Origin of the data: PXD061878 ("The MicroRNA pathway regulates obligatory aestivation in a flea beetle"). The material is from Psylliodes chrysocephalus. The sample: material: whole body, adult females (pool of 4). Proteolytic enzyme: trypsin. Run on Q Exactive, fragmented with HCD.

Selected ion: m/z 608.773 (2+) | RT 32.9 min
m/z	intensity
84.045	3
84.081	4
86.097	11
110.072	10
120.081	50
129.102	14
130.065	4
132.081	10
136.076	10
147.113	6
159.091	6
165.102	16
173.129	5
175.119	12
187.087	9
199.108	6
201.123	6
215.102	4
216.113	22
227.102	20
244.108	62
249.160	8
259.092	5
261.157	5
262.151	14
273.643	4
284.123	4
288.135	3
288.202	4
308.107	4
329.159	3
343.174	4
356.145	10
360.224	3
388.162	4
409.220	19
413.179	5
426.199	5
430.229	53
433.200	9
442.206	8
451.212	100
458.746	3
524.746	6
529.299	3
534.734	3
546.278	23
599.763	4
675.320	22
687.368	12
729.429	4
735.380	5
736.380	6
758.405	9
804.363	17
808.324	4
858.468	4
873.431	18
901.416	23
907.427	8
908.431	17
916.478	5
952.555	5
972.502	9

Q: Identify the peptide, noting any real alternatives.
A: (pyro)-QGFPEEHFSR, probability 99%

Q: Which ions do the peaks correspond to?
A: a1 84.045 | H immonium 110.072 | F immonium 120.081 | y1 175.119 | internal PE-CO 199.108 | internal PE 227.102 | internal EE 259.092 | y2 262.151 | a3 288.135 | y5-H2O 2+ 329.159 | internal PEE 356.145 | y3 409.220 | b4 413.179 | y7-H2O 2+ 442.206 | y7 2+ 451.212 | y8 2+ 524.746 | y4 546.278 | parent-H2O 2+ 599.763 | y5 675.320 | y6 804.363 | b7 808.324 | y7 901.416
Looks chimeric with: GWVDAGTVPGEK, 2+, precursor 608.30. Ions: y1 147.113 | b2 244.108 | b3 343.174 | y4 430.229 | y5 529.299 | y7 687.368 | y8 758.405 | y9 873.431 | y10 972.502